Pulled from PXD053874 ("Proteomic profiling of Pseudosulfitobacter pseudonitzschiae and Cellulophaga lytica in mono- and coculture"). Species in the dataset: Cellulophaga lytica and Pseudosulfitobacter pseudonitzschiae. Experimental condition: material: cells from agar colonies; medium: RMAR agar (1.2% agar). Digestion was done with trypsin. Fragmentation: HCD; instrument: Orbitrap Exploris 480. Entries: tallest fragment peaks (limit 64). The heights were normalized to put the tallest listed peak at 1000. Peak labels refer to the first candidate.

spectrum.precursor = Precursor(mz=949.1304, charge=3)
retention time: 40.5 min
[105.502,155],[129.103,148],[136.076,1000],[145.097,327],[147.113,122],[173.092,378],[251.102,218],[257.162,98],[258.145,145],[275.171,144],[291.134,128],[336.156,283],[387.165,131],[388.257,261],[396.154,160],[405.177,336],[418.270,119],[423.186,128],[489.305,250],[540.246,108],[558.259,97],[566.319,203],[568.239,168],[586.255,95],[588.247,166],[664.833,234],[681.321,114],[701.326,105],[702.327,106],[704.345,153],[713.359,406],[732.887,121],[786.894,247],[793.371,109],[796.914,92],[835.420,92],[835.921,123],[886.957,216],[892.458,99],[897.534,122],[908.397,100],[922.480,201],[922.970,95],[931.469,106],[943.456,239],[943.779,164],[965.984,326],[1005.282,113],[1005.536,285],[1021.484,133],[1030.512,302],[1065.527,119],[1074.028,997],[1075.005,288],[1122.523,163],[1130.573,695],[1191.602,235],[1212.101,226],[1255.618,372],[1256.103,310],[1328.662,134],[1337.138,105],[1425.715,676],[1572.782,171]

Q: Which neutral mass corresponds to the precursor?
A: (m/z − 1.00728) × 3 = 2844.369 Da.

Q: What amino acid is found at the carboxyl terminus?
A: K, lysine.

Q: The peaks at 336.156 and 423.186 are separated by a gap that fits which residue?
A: The gap amounts to 87.030; the matching residue is serine (S) at residue mass 87.032.

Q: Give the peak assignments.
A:
147.113  y1
275.171  y2
388.257  y3
1005.536  y8
1191.602  y10
1328.662  y11
664.833  y11^2+
1425.715  y12
713.359  y12^2+
1572.782  y13
786.894  y13^2+
886.957  y15^2+
922.480  y16^2+
965.984  y17^2+
1030.512  y18^2+
1074.028  y19^2+
1130.573  y20^2+
1212.101  y21^2+
1255.618  y22^2+
1337.138  y23^2+
173.092  b2
336.156  b3
423.186  b4
586.255  b5
129.103  y1-H2O
257.162  y2-H2O
258.145  y2-NH3
405.177  b4-H2O
568.239  b5-H2O
681.321  b6-H2O
145.097  a2
558.259  a5
943.456  precursor-NH3^3+
251.102  internal-YS
136.076  imm Y

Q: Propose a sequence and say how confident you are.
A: TAYSYLSESASIFPHGEEFNNILQK
Confidence: 99%
Other possibilities: nothing close

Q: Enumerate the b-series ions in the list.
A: b2, b3, b4 and b5.

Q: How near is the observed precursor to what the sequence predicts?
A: Using the theoretical m/z of 949.1275, one obtains an error of +3.1 ppm.

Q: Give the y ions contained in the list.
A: y1, y2, y3, y8, y10, y11, y12, y13, y15, y16, y17, y18, y19, y20, y21, y22 and y23.